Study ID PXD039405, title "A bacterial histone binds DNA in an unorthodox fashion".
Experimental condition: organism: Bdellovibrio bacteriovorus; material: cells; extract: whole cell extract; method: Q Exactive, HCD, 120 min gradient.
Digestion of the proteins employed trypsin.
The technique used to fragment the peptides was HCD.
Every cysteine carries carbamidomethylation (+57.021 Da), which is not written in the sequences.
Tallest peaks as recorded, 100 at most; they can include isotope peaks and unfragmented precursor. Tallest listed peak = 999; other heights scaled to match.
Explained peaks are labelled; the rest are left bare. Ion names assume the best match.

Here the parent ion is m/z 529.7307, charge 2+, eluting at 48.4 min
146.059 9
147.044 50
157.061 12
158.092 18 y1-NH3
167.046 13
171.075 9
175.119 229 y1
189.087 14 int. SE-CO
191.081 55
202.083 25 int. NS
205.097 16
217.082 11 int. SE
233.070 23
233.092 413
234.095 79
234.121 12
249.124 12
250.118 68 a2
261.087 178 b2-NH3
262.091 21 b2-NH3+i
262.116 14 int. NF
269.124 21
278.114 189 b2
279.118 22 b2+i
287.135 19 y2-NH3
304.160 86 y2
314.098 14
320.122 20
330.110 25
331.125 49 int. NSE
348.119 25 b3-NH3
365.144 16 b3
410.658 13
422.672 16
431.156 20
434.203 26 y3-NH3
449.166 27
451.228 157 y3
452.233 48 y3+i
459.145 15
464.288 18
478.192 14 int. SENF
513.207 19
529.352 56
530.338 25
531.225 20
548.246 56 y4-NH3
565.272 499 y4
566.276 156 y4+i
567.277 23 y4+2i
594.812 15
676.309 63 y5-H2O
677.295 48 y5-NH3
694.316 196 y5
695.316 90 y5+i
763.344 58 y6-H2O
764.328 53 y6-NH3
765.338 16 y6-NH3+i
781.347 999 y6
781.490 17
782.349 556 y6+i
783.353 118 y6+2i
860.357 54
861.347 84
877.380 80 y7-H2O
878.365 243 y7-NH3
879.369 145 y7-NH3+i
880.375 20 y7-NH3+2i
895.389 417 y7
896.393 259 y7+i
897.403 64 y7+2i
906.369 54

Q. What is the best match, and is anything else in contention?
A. YNSENFER
Chance of being right: 99%
Other contenders: none in contention

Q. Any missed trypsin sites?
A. It has none.